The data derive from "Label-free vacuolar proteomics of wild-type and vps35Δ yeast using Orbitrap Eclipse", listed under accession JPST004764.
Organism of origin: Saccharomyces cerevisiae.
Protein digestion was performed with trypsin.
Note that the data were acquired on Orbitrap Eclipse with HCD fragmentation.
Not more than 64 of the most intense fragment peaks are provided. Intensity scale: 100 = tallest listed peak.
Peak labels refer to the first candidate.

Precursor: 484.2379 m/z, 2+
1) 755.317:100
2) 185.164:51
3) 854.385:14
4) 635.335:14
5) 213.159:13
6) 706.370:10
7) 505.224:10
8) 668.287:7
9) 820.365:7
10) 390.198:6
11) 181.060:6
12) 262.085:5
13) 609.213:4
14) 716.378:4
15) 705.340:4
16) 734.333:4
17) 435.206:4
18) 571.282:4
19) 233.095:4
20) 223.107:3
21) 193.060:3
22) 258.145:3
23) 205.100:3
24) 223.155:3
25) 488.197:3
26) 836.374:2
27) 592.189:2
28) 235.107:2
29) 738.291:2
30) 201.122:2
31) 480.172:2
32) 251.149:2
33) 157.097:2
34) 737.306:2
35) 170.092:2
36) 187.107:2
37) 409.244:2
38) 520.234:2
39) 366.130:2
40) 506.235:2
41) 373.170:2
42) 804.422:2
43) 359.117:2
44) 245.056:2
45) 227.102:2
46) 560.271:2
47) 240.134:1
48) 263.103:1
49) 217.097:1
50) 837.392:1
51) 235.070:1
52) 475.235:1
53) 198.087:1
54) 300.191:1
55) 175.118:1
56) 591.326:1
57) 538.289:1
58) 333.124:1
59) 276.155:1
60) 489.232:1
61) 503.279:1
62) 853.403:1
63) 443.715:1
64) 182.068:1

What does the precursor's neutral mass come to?
Neutral mass = 2 × (m/z − 1.00728) = 966.461 Da.

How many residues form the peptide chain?
It has 8 residues.

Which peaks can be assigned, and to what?
- 185.164: a2
- 187.107: internal-VS
- 213.159: b2
- 258.145: y2-H2O
- 276.155: y2
- 300.191: b3
- 359.117: internal-DNE
- 366.130: internal-SYD
- 373.170: y3-NH3
- 390.198: y3
- 475.235: precursor-H2O²⁺
- 480.172: internal-SYDN
- 488.197: y4-NH3
- 505.224: y4
- 560.271: b5-H2O
- 668.287: y5
- 737.306: y6-H2O
- 738.291: y6-NH3
- 755.317: y6
- 836.374: y7-H2O
- 854.385: y7

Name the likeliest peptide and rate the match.
LVSYDNEK (near certain)
Likely also present: NM[Oxidation]APEYVK, charge 2, m/z 484.23; its peaks: b2 262.085, b3 333.124, y3 409.244, y4 538.289, y5 635.335, y6 706.370